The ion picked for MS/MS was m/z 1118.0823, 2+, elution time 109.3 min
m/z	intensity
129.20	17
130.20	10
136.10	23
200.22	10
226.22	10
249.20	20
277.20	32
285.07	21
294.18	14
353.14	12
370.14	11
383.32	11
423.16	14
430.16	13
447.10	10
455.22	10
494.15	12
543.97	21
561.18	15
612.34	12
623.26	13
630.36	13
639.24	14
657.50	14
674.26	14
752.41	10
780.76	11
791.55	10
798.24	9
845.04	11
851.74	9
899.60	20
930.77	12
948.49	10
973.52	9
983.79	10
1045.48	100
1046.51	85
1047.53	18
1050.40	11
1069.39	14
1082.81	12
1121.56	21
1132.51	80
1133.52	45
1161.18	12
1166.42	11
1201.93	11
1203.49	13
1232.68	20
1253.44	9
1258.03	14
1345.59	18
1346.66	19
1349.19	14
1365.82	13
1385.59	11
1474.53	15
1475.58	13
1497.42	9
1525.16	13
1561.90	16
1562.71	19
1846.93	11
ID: LYIGNLSENVSPPDLESLFK (0.99)
Molecular formula: C102H159N23O33; Precursor mass error: +1.3 ppm; Measured neutral mass: 2234.150 Da; Residues whose order the peaks leave open: L1-Y2, I3-G4, N9-V10, P13-L15, S17-L18, F19-K20
Explained peaks: 136.10 is imm(Y); 249.20 is a2; 277.20 is b2; 294.18 is y2; 447.10 is b4; 494.15 is y4; 561.18 is b5; 623.26 is y5; 674.26 is b6; 948.49 is y8; 1045.48 is y9; 1132.51 is y10; 1133.52 is y10 13C; 1345.59 is y12; 1474.53 is y13; 1475.58 is y13 13C; 1561.90 is y14; 1562.71 is y14 13C

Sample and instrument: This one is from Xenopus laevis. Digestion: trypsin. Spectra were acquired by HCD fragmentation; the instrument was Orbitrap Fusion. Fragments were measured at unit resolution, so match them within 0.5 m/z.